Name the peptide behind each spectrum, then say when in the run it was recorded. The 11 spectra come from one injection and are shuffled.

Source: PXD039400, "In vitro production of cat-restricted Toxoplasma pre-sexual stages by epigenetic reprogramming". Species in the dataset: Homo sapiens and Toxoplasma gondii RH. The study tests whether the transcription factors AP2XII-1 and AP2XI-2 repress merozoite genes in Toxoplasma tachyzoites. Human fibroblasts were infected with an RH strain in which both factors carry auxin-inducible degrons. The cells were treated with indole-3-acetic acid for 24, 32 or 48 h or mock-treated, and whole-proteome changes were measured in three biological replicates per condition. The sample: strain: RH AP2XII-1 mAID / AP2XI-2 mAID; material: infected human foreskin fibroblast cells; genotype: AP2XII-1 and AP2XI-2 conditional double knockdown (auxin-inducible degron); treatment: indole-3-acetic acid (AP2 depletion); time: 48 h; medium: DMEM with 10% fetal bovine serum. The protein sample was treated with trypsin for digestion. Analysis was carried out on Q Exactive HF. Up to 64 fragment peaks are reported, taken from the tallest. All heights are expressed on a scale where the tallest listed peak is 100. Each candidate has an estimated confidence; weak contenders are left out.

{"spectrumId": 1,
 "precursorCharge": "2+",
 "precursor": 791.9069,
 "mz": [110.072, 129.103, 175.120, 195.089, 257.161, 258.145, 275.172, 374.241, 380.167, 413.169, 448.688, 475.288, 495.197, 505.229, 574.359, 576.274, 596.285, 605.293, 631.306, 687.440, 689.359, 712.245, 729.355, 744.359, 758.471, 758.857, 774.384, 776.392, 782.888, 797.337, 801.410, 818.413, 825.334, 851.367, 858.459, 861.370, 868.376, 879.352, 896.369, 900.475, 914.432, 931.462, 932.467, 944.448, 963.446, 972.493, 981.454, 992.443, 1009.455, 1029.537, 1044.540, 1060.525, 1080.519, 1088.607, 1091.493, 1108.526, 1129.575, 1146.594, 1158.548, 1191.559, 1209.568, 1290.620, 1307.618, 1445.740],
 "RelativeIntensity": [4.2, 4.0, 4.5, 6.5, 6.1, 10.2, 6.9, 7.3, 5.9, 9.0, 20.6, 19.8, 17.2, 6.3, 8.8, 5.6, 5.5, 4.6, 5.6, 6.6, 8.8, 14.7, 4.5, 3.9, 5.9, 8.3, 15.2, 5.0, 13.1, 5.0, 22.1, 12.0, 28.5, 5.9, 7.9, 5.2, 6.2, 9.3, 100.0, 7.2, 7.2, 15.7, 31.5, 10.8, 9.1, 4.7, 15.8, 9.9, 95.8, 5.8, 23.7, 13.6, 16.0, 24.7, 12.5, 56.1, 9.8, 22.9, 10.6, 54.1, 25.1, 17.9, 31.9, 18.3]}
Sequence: HGANN(+0.98)GC(+57.02)IALVTVQK - near certain, 98%
Matched peaks: H immonium = 110.07 | y1-H2O = 129.10 | b2 = 195.09 | y2-H2O = 257.16 | y2-NH3 = 258.15 | y2 = 275.17 | y3 = 374.24 | b4 = 380.17 | b8++ = 413.17 | b9++ = 448.69 | y4 = 475.29 | b5 = 495.20 | b10++ = 505.23 | y5 = 574.36 | b12-H2O++ = 596.29 | b12++ = 605.29 | y6 = 687.44 | b7 = 712.25 | y7 = 758.47 | parent-H2O++ = 782.89 | a8 = 797.34 | b8 = 825.33 | a9 = 868.38 | b9-NH3 = 879.35 | b9 = 896.37 | a10 = 981.45 | b10-NH3 = 992.44 | b10 = 1009.46 | a11 = 1080.52 | y10 = 1088.61 | b11-NH3 = 1091.49 | b11 = 1108.53 | b12-H2O = 1191.56 | b12 = 1209.57 | b13-H2O = 1290.62 | y14 = 1445.74
tR = 62.3 min

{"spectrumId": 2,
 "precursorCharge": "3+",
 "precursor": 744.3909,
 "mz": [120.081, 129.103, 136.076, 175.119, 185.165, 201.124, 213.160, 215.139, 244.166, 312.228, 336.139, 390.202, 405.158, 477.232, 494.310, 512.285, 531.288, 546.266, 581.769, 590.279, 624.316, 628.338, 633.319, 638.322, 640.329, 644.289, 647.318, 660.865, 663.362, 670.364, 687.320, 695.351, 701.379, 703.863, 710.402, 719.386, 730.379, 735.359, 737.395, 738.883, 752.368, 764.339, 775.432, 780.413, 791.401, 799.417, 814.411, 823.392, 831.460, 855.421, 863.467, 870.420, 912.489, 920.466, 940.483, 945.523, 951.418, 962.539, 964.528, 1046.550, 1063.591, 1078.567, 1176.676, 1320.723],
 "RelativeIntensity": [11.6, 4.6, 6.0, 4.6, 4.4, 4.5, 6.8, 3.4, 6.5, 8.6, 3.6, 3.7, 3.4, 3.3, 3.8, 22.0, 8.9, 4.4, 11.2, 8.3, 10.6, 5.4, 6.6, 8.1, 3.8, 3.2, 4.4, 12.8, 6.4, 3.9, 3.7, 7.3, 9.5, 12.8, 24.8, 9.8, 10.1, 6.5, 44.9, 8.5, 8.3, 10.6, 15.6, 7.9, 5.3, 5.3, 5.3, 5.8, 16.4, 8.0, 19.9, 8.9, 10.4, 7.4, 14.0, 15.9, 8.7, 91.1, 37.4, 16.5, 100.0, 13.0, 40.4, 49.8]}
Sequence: MGFSFLEVGSITPKPQPGNPK - near certain, 99%
Matched peaks: F immonium = 120.08 | y1-H2O = 129.10 | internal-SI = 201.12 | internal-IT = 215.14 | y2 = 244.17 | b3 = 336.14 | internal-FLE = 390.20 | b4-H2O = 405.16 | internal-SFLE = 477.23 | y5 = 512.29 | y13++ = 660.87 | y14++ = 710.40 | y7 = 737.40 | b14-H2O++ = 738.88 | y16++ = 831.46 | y9-NH3 = 945.52 | y9 = 962.54 | y10-NH3 = 1046.55 | y10 = 1063.59 | y11 = 1176.68 | y13 = 1320.72
tR = 214.3 min

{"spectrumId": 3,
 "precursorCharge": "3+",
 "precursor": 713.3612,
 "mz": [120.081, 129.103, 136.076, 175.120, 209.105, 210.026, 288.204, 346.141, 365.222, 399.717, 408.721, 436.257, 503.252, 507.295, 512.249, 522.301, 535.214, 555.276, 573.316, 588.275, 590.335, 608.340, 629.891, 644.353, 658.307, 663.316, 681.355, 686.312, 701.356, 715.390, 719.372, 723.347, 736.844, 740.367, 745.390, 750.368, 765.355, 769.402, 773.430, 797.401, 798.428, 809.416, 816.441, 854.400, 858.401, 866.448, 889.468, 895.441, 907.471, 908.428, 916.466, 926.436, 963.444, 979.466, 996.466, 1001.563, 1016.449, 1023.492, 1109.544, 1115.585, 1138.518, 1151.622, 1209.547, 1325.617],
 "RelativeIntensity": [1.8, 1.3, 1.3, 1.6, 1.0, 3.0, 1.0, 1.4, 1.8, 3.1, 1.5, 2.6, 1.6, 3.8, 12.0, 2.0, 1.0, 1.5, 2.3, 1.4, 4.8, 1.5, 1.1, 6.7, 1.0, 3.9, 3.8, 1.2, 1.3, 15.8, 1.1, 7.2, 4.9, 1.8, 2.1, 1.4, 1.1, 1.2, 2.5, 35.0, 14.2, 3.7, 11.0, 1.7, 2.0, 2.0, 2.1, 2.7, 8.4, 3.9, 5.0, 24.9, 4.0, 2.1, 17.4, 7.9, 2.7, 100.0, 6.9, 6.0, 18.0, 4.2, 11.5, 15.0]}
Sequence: AHPGPLAATLADPEGW(+31.99)ALYR - very likely, 90%
Matched peaks: Y immonium = 136.08 | y1 = 175.12 | b2 = 209.11 | internal-PGPL = 365.22 | b9-H2O++ = 399.72 | b9++ = 408.72 | internal-PGPLA = 436.26 | y8-H2O++ = 503.25 | internal-PGPLAA = 507.30 | y8++ = 512.25 | y4 = 522.30 | b6 = 573.32 | b7 = 644.35 | internal-PEGW(+31.99)AL = 686.31 | b8 = 715.39 | y5-NH3 = 723.35 | y5 = 740.37 | y6 = 797.40 | b9-H2O = 798.43 | b9 = 816.44 | y7-H2O = 908.43 | y7 = 926.44 | y8 = 1023.49 | b12 = 1115.59 | y9 = 1138.52 | y10 = 1209.55
tR = 184.1 min

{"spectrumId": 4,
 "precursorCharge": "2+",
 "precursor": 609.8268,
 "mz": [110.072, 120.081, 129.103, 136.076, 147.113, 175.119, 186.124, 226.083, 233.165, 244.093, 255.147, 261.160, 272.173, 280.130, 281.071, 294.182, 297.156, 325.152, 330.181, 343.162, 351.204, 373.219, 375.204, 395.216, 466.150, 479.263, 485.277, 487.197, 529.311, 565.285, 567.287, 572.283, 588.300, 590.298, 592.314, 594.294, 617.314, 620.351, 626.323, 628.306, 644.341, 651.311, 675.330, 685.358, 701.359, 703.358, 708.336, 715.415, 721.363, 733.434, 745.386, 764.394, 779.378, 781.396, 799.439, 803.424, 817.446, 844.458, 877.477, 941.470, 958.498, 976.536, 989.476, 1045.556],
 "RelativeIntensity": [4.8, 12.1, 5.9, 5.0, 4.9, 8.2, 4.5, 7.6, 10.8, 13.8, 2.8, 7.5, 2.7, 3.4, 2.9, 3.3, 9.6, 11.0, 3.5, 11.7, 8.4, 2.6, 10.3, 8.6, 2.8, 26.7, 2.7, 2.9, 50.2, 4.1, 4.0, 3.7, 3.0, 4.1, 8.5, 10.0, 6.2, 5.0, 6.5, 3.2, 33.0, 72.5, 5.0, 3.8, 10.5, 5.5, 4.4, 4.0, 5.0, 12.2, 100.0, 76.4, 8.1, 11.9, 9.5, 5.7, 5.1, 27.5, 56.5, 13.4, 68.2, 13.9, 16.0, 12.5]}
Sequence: FLNVTN(+0.98)GVTPR - near certain, 99%
Matched peaks: F immonium = 120.08 | y1 = 175.12 | a2 = 233.17 | y2-NH3 = 255.15 | b2 = 261.16 | y2 = 272.17 | y3 = 373.22 | b3 = 375.20 | y5 = 529.31 | y6-H2O = 626.32 | y6 = 644.34 | y7 = 745.39 | y8 = 844.46 | y9-NH3 = 941.47 | y9 = 958.50
tR = 87.9 min

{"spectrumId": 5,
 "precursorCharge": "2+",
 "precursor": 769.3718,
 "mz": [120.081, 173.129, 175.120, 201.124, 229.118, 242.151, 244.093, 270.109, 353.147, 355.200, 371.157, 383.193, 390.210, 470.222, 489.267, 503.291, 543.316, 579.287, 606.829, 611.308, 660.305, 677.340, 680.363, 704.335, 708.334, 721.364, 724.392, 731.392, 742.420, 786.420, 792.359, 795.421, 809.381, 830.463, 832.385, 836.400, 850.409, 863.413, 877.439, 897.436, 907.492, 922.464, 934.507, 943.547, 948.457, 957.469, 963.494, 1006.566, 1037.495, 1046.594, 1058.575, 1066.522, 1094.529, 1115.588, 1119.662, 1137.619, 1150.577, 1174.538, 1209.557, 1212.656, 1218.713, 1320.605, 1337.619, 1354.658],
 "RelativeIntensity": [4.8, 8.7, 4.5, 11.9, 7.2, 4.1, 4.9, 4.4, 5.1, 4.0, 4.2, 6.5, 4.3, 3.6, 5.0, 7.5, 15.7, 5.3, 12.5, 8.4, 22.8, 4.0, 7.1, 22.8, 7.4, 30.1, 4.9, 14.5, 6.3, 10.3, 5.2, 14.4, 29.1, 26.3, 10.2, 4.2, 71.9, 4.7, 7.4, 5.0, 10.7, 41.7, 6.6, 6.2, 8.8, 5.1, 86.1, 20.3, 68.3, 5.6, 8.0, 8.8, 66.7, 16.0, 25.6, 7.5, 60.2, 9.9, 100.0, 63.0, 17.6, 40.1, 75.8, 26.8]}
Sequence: TVQDMLEW(+31.99)LQSR - very likely, 90%
Matched peaks: a2 = 173.13 | y1 = 175.12 | b2 = 201.12 | internal-LQ = 242.15 | internal-QD = 244.09 | y3 = 390.21 | y4 = 503.29 | y10-H2O++ = 660.31 | y5-NH3 = 704.34 | y5 = 721.36 | y6 = 850.41 | y7 = 963.49 | y8 = 1094.53 | y9 = 1209.56 | y10-NH3 = 1320.61 | y10 = 1337.62
tR = 226.6 min

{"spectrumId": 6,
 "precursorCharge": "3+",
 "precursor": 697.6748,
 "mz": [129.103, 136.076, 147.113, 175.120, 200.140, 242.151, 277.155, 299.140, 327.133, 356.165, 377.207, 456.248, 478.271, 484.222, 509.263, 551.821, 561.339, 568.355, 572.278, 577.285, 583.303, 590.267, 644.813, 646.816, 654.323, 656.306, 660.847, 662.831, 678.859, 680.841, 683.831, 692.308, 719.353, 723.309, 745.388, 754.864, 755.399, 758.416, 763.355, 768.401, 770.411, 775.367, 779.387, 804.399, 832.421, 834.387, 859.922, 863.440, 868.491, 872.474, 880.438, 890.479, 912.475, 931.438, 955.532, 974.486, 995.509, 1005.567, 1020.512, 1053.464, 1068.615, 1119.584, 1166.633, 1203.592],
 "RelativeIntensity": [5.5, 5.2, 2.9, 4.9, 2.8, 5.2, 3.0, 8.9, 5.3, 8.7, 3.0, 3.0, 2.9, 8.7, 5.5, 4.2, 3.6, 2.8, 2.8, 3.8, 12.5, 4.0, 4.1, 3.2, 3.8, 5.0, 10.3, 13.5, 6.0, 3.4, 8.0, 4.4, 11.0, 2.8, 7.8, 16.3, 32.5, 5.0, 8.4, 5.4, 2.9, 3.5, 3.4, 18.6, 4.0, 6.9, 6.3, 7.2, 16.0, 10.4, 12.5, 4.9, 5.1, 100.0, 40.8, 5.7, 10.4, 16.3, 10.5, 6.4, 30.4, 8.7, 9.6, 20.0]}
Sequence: C(+39.99)VIQVAAYGSKPAADEATEK - very likely, 85%; or something else - long shot, 15%
Matched peaks: y1-H2O = 129.10 | Y immonium = 136.08 | y1 = 147.11 | internal-VAA = 242.15 | b3 = 356.17 | y3 = 377.21 | b4 = 484.22 | b11-NH3++ = 572.28 | y5 = 577.29 | b6 = 654.32 | y13++ = 683.83 | y6 = 692.31 | y14++ = 719.35 | y15++ = 754.86 | y7 = 763.36 | y16++ = 804.40 | y8 = 834.39 | y17-NH3++ = 859.92 | y9 = 931.44 | y19++ = 974.49 | y12 = 1203.59
tR = 110.3 min

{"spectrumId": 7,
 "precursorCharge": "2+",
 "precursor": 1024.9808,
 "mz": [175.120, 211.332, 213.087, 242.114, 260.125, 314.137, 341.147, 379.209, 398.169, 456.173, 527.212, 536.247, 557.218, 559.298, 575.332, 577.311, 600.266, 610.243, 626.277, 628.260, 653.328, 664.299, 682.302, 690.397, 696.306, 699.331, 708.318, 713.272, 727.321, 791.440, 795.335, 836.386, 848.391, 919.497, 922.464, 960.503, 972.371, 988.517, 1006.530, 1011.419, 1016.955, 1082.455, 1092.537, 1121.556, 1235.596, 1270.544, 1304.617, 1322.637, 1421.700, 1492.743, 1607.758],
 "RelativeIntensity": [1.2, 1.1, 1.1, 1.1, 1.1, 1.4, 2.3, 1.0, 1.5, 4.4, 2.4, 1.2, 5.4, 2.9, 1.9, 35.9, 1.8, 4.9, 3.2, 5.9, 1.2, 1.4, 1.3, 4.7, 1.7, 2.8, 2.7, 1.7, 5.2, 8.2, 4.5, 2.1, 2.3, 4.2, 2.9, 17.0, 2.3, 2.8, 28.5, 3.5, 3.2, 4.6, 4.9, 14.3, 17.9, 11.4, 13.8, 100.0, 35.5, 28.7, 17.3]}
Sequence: TPDQDAVSNDSQTLPTFGR - near certain, 99%
Matched peaks: y1 = 175.12 | internal-PD = 213.09 | b3 = 314.14 | internal-PDQ = 341.15 | y3 = 379.21 | internal-PDQD = 456.17 | internal-PDQDA = 527.21 | b5 = 557.22 | y5-H2O = 559.30 | y5 = 577.31 | a6 = 600.27 | b6-H2O = 610.24 | internal-PDQDAV = 626.28 | b6 = 628.26 | y6 = 690.40 | a7 = 699.33 | b7 = 727.32 | y7 = 791.44 | y8 = 919.50 | y9-H2O = 988.52 | y9 = 1006.53 | y10 = 1121.56 | y11 = 1235.60 | y12-H2O = 1304.62 | y12 = 1322.64 | y13 = 1421.70 | y14 = 1492.74 | y15 = 1607.76
tR = 80.8 min

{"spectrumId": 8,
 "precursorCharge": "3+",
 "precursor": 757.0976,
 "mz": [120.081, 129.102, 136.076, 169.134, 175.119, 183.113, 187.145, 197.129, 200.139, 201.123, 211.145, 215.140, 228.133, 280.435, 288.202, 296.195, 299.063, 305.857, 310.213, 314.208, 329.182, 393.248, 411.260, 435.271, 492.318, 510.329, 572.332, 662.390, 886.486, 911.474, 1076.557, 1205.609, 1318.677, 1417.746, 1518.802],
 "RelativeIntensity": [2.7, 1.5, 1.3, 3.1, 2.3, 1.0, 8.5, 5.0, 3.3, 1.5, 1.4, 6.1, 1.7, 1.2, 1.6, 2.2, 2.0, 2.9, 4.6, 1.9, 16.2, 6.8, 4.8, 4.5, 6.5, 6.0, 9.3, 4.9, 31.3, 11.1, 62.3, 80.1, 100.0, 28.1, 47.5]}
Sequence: TLNIPVLTVIEW(+3.99)SQVHFLR - very likely, 90%
Matched peaks: F immonium = 120.08 | y1 = 175.12 | internal-TV-H2O = 183.11 | a2 = 187.15 | b2-H2O = 197.13 | internal-LN-CO = 200.14 | internal-TV = 201.12 | internal-IP = 211.15 | b2 = 215.14 | internal-LN = 228.13 | y2 = 288.20 | internal-VLT-H2O = 296.20 | internal-IPV = 310.21 | internal-VLT = 314.21 | b3 = 329.18 | internal-PVLT = 411.26 | y3 = 435.27 | internal-PVLTV = 510.33 | y4 = 572.33 | y7 = 886.49 | y8 = 1076.56 | y9 = 1205.61 | y10 = 1318.68 | y11 = 1417.75 | y12 = 1518.80
tR = 373.4 min

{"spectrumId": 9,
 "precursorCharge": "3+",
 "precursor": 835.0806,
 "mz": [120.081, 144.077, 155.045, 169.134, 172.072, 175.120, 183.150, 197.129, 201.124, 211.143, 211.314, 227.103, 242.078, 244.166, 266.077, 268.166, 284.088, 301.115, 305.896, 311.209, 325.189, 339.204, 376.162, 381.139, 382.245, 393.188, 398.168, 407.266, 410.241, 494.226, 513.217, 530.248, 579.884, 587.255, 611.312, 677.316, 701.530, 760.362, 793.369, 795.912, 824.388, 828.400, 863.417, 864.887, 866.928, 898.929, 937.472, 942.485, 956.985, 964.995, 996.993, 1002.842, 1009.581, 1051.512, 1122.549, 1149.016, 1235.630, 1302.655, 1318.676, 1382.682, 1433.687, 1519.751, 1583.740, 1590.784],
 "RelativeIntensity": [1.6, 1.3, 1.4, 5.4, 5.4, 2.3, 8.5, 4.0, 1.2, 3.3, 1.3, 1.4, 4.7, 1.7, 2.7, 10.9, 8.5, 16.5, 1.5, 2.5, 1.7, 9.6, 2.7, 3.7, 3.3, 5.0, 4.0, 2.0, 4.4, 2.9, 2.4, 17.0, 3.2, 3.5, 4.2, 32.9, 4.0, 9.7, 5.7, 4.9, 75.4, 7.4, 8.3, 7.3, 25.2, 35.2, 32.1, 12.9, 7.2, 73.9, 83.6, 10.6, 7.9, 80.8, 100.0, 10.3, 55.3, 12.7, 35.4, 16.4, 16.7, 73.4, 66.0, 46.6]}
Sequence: NGEPIPVAAASNM(+15.99)LANIFFHW(+31.99)R - very likely, 90%
Matched peaks: F immonium = 120.08 | a2 = 144.08 | b2-NH3 = 155.05 | internal-PV-CO = 169.13 | b2 = 172.07 | y1 = 175.12 | internal-PI-CO = 183.15 | internal-PV = 197.13 | internal-PI = 211.14 | internal-EP = 227.10 | internal-PVA = 268.17 | b3-NH3 = 284.09 | b3 = 301.12 | internal-PVAA = 339.20 | y2-NH3 = 376.16 | b4-NH3 = 381.14 | y2 = 393.19 | b4 = 398.17 | internal-PIPV = 407.27 | internal-PVAAA = 410.24 | b5-NH3 = 494.23 | y3-NH3 = 513.22 | y3 = 530.25 | y4 = 677.32 | y5 = 824.39 | y14++ = 863.42 | y15-CH4SO++ = 866.93 | y15++ = 898.93 | y6 = 937.47 | y17-CH4SO++ = 965.00 | y17++ = 996.99 | y7 = 1051.51 | y8 = 1122.55 | y9 = 1235.63 | y10-CH4SO = 1318.68 | y10 = 1382.68 | y12-CH4SO = 1519.75 | y12 = 1583.74 | y13-CH4SO = 1590.78
tR = 354.6 min

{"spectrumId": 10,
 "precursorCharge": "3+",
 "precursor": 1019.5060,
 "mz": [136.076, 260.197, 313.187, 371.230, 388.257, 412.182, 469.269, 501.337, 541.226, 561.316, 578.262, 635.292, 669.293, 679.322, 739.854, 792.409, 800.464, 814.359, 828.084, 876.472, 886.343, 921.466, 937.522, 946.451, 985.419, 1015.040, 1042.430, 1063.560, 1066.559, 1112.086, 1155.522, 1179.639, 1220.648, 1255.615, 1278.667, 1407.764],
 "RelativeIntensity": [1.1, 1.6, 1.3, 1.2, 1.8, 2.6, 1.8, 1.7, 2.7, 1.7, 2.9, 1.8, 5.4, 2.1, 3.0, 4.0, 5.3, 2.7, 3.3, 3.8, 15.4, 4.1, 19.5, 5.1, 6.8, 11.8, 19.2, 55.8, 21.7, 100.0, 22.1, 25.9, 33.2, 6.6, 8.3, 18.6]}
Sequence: PAGGEEETDVGLLSYMEVLEHNNALQLK - near certain, 99%
Matched peaks: Y immonium = 136.08 | y2 = 260.20 | internal-ALQ = 313.19 | y3-NH3 = 371.23 | y3 = 388.26 | b5 = 412.18 | y8++ = 469.27 | y4 = 501.34 | b6 = 541.23 | y7 = 800.46 | b9 = 886.34 | y8 = 937.52 | b10 = 985.42 | b11 = 1042.43 | y9 = 1066.56 | b12 = 1155.52 | y10 = 1179.64 | y12 = 1407.76
tR = 308.4 min

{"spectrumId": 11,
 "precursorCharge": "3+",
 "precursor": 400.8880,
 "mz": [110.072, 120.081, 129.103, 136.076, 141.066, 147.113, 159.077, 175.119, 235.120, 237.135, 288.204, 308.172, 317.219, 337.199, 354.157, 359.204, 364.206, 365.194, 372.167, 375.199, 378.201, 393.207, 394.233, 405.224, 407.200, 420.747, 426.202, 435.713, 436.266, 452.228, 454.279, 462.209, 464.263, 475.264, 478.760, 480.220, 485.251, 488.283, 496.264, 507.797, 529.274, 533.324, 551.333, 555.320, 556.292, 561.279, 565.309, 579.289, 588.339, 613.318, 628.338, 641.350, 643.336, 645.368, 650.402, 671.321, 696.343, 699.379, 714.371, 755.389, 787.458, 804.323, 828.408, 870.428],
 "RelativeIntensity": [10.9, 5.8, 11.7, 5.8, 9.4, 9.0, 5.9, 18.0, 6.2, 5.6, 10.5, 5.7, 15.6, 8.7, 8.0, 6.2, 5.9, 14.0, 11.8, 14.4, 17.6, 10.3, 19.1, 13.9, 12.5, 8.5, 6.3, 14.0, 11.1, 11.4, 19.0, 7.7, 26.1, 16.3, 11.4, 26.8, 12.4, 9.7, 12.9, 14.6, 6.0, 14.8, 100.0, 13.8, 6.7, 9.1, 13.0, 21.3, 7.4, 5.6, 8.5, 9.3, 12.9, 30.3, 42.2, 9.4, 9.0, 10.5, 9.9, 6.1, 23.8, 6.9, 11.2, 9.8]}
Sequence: ADGGLHVPHGIK - near certain, 99%
Matched peaks: H immonium = 110.07 | y1-H2O = 129.10 | y1 = 147.11 | a2 = 159.08 | internal-GLH = 308.17 | y3 = 317.22 | internal-GGLH = 365.19 | y7++ = 394.23 | internal-PHGI = 405.22 | y4-H2O = 436.27 | y4 = 454.28 | y10++ = 507.80 | y5 = 551.33 | y11++ = 565.31 | y6 = 650.40 | y7 = 787.46
tR = 53.7 min